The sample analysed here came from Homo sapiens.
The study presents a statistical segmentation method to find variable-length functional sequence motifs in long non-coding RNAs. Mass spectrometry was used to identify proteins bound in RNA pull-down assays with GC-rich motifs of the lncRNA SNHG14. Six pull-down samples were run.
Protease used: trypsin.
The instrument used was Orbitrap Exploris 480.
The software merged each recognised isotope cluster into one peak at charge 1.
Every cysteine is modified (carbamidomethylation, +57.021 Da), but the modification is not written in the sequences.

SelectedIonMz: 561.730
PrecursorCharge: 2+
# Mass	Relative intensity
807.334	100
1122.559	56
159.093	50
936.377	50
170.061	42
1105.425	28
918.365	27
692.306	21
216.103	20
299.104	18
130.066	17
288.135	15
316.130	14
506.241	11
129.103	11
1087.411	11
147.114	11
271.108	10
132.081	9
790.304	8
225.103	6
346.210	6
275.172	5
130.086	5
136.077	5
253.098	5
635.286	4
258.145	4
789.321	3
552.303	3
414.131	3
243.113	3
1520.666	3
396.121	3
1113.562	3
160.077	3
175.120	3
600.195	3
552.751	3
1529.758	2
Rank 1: WEN(deam)GECAQK [near certain]
Mods: deamidation on N3
Molecular formula: C46H67N13O18S
Calculated monoisotopic mass: 1121.4448 Da
Explained intensity: 58%
Measured neutral mass: 1121.445 Da
Annotated peaks:
807.33: y7
159.09: imm. W
936.38: y8
918.37: y8-18
692.31: y6
288.14: a2
316.13: b2
506.24: y4
129.10: y1-18
147.11: y1
790.30: y7-17
346.21: y3
275.17: y2
130.09: y1-17
635.29: y5
258.15: y2-17
789.32: y7-18
414.13: b3-17
600.20: b5-17